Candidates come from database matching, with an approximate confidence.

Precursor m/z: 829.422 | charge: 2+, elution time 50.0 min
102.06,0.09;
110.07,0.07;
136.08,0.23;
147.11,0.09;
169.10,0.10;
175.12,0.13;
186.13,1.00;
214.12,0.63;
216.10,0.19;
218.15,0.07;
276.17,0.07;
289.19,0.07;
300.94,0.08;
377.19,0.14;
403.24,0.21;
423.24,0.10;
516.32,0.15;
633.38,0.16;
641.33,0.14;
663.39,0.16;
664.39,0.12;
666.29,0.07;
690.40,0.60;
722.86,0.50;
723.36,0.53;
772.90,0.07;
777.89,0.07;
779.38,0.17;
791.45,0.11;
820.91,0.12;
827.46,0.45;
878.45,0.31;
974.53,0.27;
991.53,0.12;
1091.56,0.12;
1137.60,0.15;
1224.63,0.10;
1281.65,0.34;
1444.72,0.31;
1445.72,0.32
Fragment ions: 175.12 y1+ | 276.17 y2+ | 423.24 y3+ | 633.38 y5+ | 690.40 y6+ | 827.46 y7+ | 974.53 y8+ | 1137.60 y9+ | 1224.63 y10+ | 1281.65 y11+ | 641.33 y11++ | 1444.72 y12+ | 722.86 y12++ | 214.12 b2+ | 377.19 b3+ | 666.29 b6-H2O+ | 186.13 a2+ | 820.91 precursor-NH3++ | 110.07 imm H | 136.08 imm Y | 723.36 y12++ isotope | 1445.72 y12+ isotope
Candidate: NVYGSYFHGPIFTR (prob. 99%)
Modifications: none; Formula: C79H108N20O20; Calculated mass: 1656.8049 Da; Intensity explained: 74%; Bonds covered: 11 of 13; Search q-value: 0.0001; Order not shown by the fragments: N1-V2, P10-I11

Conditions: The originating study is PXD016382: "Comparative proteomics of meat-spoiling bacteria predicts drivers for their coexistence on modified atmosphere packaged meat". The sample: material: bacterial cells; medium: meat simulation medium; time: exponential growth phase. Cleavage enzyme: trypsin. Acquisition: HCD on Q Exactive HF-X.